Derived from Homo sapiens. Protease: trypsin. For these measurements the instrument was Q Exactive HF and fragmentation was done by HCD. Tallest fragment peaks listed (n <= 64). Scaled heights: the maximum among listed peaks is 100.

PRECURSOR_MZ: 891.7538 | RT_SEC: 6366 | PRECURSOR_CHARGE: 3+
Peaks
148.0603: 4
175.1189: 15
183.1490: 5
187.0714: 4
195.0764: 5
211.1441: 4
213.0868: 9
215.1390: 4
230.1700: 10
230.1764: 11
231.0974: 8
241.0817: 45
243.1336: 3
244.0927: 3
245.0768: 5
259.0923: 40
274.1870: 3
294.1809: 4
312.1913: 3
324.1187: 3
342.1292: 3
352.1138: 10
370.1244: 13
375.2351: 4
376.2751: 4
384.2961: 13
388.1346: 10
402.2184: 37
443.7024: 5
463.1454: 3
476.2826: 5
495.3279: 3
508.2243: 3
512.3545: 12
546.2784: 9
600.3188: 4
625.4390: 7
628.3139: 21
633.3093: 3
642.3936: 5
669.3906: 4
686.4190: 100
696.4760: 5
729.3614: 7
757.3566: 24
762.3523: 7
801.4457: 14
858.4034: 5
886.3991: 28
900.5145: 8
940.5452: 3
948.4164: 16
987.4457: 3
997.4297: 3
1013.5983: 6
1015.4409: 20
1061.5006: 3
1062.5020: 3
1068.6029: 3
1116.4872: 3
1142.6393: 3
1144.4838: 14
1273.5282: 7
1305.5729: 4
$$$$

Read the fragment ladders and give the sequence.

For the precursor at m/z 891.7538 in charge state 3+, the neutral mass is 2672.240 Da.

y series (read from the C-terminus; start 19.018, water plus a proton):
y1 175.1189: +156.1011 = R
y2 274.1870: +99.0681 = V
y3 375.2351: +101.0481 = T
y4 476.2826: +101.0475 = T
y6 686.4190: +210.1364 = a gap, perhaps L/I + P
y7 801.4457: +115.0267 = D
y8 900.5145: +99.0688 = V
y9 1013.5983: +113.0838 = L/I
y10 1142.6393: +129.0410 = E
Final y -> MH+: 1530.61 = a gap, not read here

Start at 1.007 (a proton) and follow the b series from the N-terminus:
b2 402.2184: +401.2111 = a gap, perhaps D + G, after taking off the terminal +229.16
b4 628.3139: +226.0955 = a gap, perhaps E + P
b5 757.3566: +129.0427 = E
b6 886.3991: +129.0425 = E
b7 1015.4409: +129.0418 = E
b8 1144.4838: +129.0429 = E
b9 1273.5282: +129.0444 = E

Given the precursor mass, the b ion at 1273.5282 and the y ion at 1142.6393 break bonds that are 258.09 apart: a gap consistent with E + E

So far the sequence reads (401.2111 Da)(226.0955 Da)EEEEE(258.09 Da)ELVD(210.1364 Da)TTVR, with masses in place of the unread parts. Leu and Ile weigh the same, so both are written L.

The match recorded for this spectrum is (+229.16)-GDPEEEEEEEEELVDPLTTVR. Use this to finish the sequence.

401.2111 Da is (+229.16)-GD, whose residues add up to 401.211.
226.0955 Da is PE, whose residues add up to 226.095.
258.09 Da is EE, whose residues add up to 258.085.
210.1364 Da is PL, whose residues add up to 210.137.
Its calculated mass is 2672.239 Da, and the precursor gives 2672.240.

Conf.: firm
Annotation:
  175.1189 y1
  183.1490 PL-CO internal
  211.1441 PL internal
  213.0868 DP internal
  215.1390 LT internal
  230.1700 cleaved tag
  231.0974 EE-CO internal
  241.0817 EE-H2O internal
  243.1336 EL internal
  259.0923 EE internal
  274.1870 y2
  294.1809 PLT-H2O internal
  312.1913 PLT internal
  324.1187 DPE-H2O internal
  342.1292 DPE internal
  370.1244 EEE-H2O internal
  375.2351 y3
  388.1346 EEE internal
  402.2184 b2
  476.2826 y4
  600.3188 a4
  628.3139 b4
  669.3906 y6-NH3
  686.4190 y6
  729.3614 a5
  757.3566 b5
  801.4457 y7
  858.4034 a6
  886.3991 b6
  900.5145 y8
  987.4457 a7
  997.4297 b7-H2O
  1013.5983 y9
  1015.4409 b7
  1116.4872 a8
  1142.6393 y10
  1144.4838 b8
  1273.5282 b9